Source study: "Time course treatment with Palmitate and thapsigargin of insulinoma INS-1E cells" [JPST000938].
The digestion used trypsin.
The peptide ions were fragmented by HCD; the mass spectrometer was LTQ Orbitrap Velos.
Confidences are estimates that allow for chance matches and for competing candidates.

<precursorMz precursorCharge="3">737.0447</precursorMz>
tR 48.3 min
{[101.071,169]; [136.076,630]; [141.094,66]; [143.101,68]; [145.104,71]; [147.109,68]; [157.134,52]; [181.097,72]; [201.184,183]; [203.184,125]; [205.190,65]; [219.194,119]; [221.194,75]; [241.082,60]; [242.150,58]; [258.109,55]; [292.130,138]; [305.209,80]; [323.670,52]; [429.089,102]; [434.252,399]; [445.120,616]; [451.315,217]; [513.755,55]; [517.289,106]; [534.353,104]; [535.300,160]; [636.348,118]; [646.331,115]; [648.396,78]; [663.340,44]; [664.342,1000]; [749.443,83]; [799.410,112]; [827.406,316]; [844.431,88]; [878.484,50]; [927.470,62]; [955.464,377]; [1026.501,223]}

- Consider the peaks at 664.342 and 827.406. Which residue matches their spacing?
  The residue mass of tyrosine (Y) is 163.063, which matches the gap of 163.064.

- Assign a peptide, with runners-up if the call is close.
  [+304.2054]-ETEYQALQETNM[+15.9949]K[+304.2054]
Match probability: 99%
Could also be: none

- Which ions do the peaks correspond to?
  664.34 [b3], 136.08 [imm(Y)], 434.25 [b1], 955.46 [b5], 827.41 [b4], 1026.50 [b6], 451.32 [y1], 101.07 [imm(Q)], 535.30 [b2], 292.13 [internal YQ], 636.35 [a3], 646.33 [b3-18], 799.41 [a4], 517.29 [b2-18], 534.35 [y2-64], 749.44 [y4-64], 305.21 [whole tag], 648.40 [y3-64], 927.47 [a5], 242.15 [internal LQ], 258.11 [internal QE], 878.48 [y5-64]

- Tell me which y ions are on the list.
  y1.

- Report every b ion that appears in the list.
  b1, b2, b3, b4, b5 and b6.

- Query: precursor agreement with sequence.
  By calculation the m/z is 737.0471, which means an error of -3.2 ppm.